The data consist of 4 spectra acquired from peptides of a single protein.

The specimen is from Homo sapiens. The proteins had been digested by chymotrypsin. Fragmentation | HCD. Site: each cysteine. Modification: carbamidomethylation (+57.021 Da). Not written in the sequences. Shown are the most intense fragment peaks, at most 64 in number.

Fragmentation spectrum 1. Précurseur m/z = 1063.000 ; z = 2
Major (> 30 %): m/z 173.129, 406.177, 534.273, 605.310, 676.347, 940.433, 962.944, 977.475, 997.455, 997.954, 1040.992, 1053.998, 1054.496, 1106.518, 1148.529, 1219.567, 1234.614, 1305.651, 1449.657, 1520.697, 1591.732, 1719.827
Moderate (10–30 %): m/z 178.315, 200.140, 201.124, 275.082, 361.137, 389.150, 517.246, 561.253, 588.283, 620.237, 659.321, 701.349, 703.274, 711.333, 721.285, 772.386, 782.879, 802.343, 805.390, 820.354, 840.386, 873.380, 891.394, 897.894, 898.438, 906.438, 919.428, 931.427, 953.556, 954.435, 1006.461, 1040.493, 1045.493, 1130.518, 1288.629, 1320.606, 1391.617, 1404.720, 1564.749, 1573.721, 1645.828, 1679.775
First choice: TVSGTDCVAKEATEAAKCNL 0.99
Identified fragments: 173.129 is a(2); 200.140 is int. AK; 201.124 is b(2); 275.082 is int. CN; 361.137 is int. SGTD; 389.150 is y(3)-17; 406.177 is y(3); 517.246 is y(4)-17; 534.273 is y(4); 561.253 is b(6); 588.283 is y(5)-17; 605.310 is y(5); 659.321 is y(6)-17; 676.347 is y(6); 703.274 is b(7)-18; 721.285 is b(7); 782.879 is y(14)(2+); 802.343 is b(8)-18; 805.390 is y(7); 820.354 is b(8); 840.386 is y(15)(2+); 873.380 is b(9)-18; 891.394 is b(9); 906.438 is y(8); 919.428 is y(17)(2+); 931.427 is b(18)-18(2+); 940.433 is b(18)(2+); 954.435 is y(18)-17(2+); 962.944 is y(18)(2+); 977.475 is y(9); 997.455 is b(19)(2+); 997.954 is b(19)(2+) iso1; 1053.998 is precursor-18(2+); 1054.496 is precursor-17(2+); 1106.518 is y(10); 1130.518 is b(11)-18; 1148.529 is b(11); 1219.567 is b(12); 1234.614 is y(11); 1288.629 is y(12)-17; 1305.651 is y(12); 1320.606 is b(13); 1404.720 is y(13); 1449.657 is b(14); 1520.697 is b(15); 1564.749 is y(14); 1573.721 is b(16)-18; 1591.732 is b(16); 1679.775 is y(15); 1719.827 is b(17)

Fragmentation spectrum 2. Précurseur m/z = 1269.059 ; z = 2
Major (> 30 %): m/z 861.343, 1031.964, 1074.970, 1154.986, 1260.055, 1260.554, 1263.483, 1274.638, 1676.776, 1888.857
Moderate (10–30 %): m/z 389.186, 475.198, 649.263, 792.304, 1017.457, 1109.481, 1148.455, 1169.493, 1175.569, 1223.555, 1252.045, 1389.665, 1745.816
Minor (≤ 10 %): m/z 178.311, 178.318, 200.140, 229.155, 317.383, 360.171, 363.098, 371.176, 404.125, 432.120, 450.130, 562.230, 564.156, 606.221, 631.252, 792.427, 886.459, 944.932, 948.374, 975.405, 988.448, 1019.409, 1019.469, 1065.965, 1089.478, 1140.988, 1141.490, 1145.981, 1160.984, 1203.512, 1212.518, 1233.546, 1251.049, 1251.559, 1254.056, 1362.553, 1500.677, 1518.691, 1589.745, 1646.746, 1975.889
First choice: AKCDSSPDSAEDVRKVCQDCPL 0.99
Identified fragments: 200.140 is b(2); 229.155 is y(2); 360.171 is b(3); 363.098 is int. CDS; 371.176 is y(3)-18; 389.186 is y(3); 404.125 is int. CQD; 450.130 is int. CDSS; 475.198 is b(4); 562.230 is b(5); 564.156 is int. CQDC; 631.252 is b(6)-18; 649.263 is b(6); 792.304 is y(6); 861.343 is b(8); 944.932 is y(16)(2+); 948.374 is b(9); 988.448 is y(17)(2+); 1017.457 is b(18)(2+); 1019.409 is b(10); 1019.469 is y(8); 1031.964 is y(18)(2+); 1065.965 is b(19)-18(2+); 1074.970 is b(19)(2+); 1089.478 is y(19)(2+); 1145.981 is b(20)-18(2+); 1148.455 is b(11); 1154.986 is b(20)(2+); 1160.984 is y(20)-17(2+); 1169.493 is y(20)(2+); 1175.569 is y(9); 1203.512 is b(21)(2+); 1233.546 is y(21)(2+); 1260.055 is precursor-18(2+); 1260.554 is precursor-17(2+); 1263.483 is b(12); 1274.638 is y(10); 1362.553 is b(13); 1389.665 is y(11); 1589.745 is y(13); 1646.746 is b(15); 1676.776 is y(14); 1745.816 is b(16); 1888.857 is y(16); 1975.889 is y(17)

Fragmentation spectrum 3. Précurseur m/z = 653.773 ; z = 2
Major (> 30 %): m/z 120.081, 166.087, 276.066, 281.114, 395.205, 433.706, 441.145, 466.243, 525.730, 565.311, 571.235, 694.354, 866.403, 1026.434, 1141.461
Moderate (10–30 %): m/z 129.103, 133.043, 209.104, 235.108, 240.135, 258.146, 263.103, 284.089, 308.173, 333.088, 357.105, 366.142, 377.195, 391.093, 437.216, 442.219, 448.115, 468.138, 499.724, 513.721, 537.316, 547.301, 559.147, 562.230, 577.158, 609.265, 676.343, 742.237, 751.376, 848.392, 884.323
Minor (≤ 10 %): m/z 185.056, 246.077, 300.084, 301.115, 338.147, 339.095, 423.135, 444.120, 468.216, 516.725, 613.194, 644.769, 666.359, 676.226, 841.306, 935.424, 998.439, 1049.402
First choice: KEHAVEGDCDF 0.99
Identified fragments: 120.081 is imm. F; 133.043 is imm. C(cam); 166.087 is y(1); 209.104 is int. HA; 240.135 is b(2)-18; 258.146 is b(2); 263.103 is y(2)-18; 276.066 is int. DC; 281.114 is y(2); 308.173 is int. HAV; 333.088 is int. GDC; 338.147 is int. EHA; 377.195 is b(3)-18; 391.093 is int. DCD; 395.205 is b(3); 423.135 is y(3)-18; 433.706 is b(8)(2+); 437.216 is int. EHAV; 441.145 is y(3); 448.115 is int. GDCD; 466.243 is b(4); 513.721 is b(9)(2+); 537.316 is a(5); 547.301 is b(5)-18; 562.230 is b(10)-18(2+); 565.311 is b(5); 571.235 is b(10)(2+); 613.194 is y(5); 644.769 is precursor-18(2+); 666.359 is a(6); 676.343 is b(6)-18; 694.354 is b(6); 742.237 is y(6); 751.376 is b(7); 841.306 is y(7); 848.392 is b(8)-18; 866.403 is b(8); 998.439 is a(9); 1026.434 is b(9); 1049.402 is y(9); 1141.461 is b(10)

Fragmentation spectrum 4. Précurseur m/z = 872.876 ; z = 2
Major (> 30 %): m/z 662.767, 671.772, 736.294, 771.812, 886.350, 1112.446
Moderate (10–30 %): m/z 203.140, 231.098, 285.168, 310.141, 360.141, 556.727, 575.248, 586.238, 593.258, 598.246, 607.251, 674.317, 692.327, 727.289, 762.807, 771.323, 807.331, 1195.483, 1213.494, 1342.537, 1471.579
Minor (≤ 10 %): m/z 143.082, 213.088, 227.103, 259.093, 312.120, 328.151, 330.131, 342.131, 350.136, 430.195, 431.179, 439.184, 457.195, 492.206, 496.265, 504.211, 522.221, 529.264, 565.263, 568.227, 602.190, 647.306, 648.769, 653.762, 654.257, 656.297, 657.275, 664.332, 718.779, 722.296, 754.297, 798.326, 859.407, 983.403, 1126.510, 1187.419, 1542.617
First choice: RQPNCDDPETEEAAL 0.99
Identified fragments: 143.082 is int. AA; 203.140 is y(2); 213.088 is int. DP; 227.103 is int. PE; 231.098 is int. ET; 259.093 is int. EE; 285.168 is b(2); 310.141 is int. PET-18; 312.120 is int. EEA-18; 328.151 is int. PET; 330.131 is int. EEA; 342.131 is int. DPE; 360.141 is int. ETE; 431.179 is int. TEEA; 457.195 is int. PETE; 492.206 is b(8)(2+); 496.265 is b(4); 556.727 is b(9)(2+); 586.238 is int. PETEE; 598.246 is b(10)-18(2+); 602.190 is int. PNCDD; 607.251 is b(10)(2+); 656.297 is b(5); 657.275 is int. PETEEA; 662.767 is b(11)-18(2+); 671.772 is b(11)(2+); 727.289 is b(12)-18(2+); 736.294 is b(12)(2+); 754.297 is b(6)-17; 762.807 is b(13)-18(2+); 771.323 is b(6); 771.812 is b(13)(2+); 798.326 is b(14)-18(2+); 807.331 is b(14)(2+); 859.407 is y(8); 886.350 is b(7); 983.403 is b(8); 1112.446 is b(9); 1195.483 is b(10)-18; 1213.494 is b(10); 1342.537 is b(11); 1471.579 is b(12); 1542.617 is b(13)

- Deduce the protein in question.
  Alpha-2-HS-glycoprotein (AHSG, P02765).

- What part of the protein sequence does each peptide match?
  RQPNCDDPETEEAAL (28-42), KEHAVEGDCDF (106-116), AKCDSSPDSAEDVRKVCQDCPL (130-151), TVSGTDCVAKEATEAAKCNL (202-221).

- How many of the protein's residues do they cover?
  The peptides include 68 of the 367 residues of the protein (19%).